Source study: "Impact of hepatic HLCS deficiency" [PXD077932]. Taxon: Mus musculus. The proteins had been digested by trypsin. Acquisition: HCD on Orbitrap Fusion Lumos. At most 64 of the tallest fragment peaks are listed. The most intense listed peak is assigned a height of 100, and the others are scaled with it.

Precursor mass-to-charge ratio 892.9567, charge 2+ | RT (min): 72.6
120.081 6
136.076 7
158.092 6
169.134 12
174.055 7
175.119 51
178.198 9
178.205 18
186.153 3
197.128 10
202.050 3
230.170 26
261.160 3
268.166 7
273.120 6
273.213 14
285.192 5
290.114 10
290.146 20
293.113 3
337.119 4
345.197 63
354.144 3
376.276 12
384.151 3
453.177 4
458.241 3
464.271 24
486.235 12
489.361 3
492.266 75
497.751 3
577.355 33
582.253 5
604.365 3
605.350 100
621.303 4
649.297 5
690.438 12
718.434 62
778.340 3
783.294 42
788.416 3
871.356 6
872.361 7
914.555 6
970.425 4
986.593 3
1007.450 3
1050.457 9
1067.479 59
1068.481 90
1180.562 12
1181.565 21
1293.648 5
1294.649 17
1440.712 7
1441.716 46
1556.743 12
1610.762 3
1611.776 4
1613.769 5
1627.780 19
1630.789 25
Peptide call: [TMT6plex]-DFLIPVAW[Dioxidation]YEDR
Conf.: 90%
PTMs: a TMT 6/10/11-plex tag on the N-terminus and dioxidation on W8
Formula: C81[13C]4H122N17[15N]O24
Matched intensity: 67%
Bond coverage: 9 of 11
Protein match: Homogentisate 1,2-dioxygenase (Hgd, O09173)
Location: 226-237
Observed mass: 1783.899 Da
Assignments:
imm. F	120.081
imm. Y	136.076
y1-NH3	158.092
internal PV-CO	169.134
y1	175.119
internal PV	197.128
tag ion	230.170
internal FL	261.160
internal PVA	268.166
y2-NH3	273.120
internal AW[Dioxidation]	290.114
y2	290.146
internal YE	293.113
b1	345.197
internal AW[Dioxidation]Y	453.177
a2	464.271
internal PVAW[Dioxidation]	486.235
b2	492.266
a3	577.355
y4	582.253
b3	605.350
internal PVAW[Dioxidation]Y	649.297
a4	690.438
b4	718.434
internal PVAW[Dioxidation]YE	778.340
y5-NH3	783.294
y6	871.356
b6	914.555
y7	970.425
y8-NH3	1050.457
y8	1067.479
y9	1180.562
y10	1293.648
y11	1440.712